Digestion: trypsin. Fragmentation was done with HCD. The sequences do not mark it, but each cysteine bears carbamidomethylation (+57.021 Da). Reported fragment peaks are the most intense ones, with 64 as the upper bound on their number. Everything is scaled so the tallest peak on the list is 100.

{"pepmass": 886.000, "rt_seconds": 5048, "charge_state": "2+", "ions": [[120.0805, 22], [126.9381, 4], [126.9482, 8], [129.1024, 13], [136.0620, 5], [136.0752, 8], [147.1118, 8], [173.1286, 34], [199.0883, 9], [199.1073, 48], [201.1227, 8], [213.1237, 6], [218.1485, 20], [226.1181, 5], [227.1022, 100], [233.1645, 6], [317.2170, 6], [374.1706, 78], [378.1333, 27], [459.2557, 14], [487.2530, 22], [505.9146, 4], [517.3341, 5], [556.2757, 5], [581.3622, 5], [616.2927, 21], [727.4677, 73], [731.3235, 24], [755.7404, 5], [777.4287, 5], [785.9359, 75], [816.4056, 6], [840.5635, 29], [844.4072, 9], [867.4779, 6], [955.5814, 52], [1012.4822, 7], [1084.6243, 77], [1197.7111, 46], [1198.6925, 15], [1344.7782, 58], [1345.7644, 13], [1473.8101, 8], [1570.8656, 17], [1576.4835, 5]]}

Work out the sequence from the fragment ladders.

In neutral form, the 2+ precursor at m/z 886.000 has a mass of 1769.985 Da.

Start at 19.018 (water plus a proton) and follow the y series from the C-terminus:
y1 147.1118: +128.0940 = K
y2 218.1485: +71.0367 = A
y3 317.2170: +99.0685 = V
y5 517.3341: +200.1171 = maybe L/I + S, or T + V; order not shown
y7 727.4677: +210.1336 = maybe L/I + P; order not shown
y8 840.5635: +113.0958 = L/I
y9 955.5814: +115.0179 = D
y10 1084.6243: +129.0429 = E
y11 1197.7111: +113.0868 = L/I
y12 1344.7782: +147.0671 = F
y13 1473.8101: +129.0319 = E
y14 1570.8656: +97.0555 = P
The last y ion falls 200.13 short of MH+, which corresponds to maybe L/I + S, or T + V; order not shown

Start at 1.007 (a proton) and follow the b series from the N-terminus:
b2 201.1227: +200.1154 = maybe L/I + S, or T + V; order not shown
b 816.4056: +615.2829 = a gap of unknown composition

Result: [gap 200.1154]PEFLEDL[gap 210.1336][gap 200.1171]VAK, incomplete where a mass is shown. L = Leu or Ile.

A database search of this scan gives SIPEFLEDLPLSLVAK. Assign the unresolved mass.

200.1154: SI, 200.116 by calculation
210.1336: PL, 210.137 by calculation
200.1171: SL, 200.116 by calculation
The peptide's calculated mass is 1769.982 Da.

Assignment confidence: very high
Matched peaks:
* 120.08 = Imm-F
* 129.10 = y1-H2O
* 147.11 = y1
* 173.13 = a2
* 199.11 = int. PE-CO
* 201.12 = b2
* 218.15 = y2
* 227.10 = int. PE
* 317.22 = y3
* 374.17 = int. PEF
* 487.25 = int. IPEF
* 517.33 = y5
* 556.28 = b5-H2O
* 581.36 = int. PLSLVA
* 616.29 = int. PEFLE
* 727.47 = y7
* 731.32 = int. PEFLED
* 777.43 = y14-NH3^2
* 785.94 = y14^2
* 816.41 = b7
* 840.56 = y8
* 955.58 = y9
* 1084.62 = y10
* 1197.71 = y11
* 1344.78 = y12
* 1473.81 = y13
* 1570.87 = y14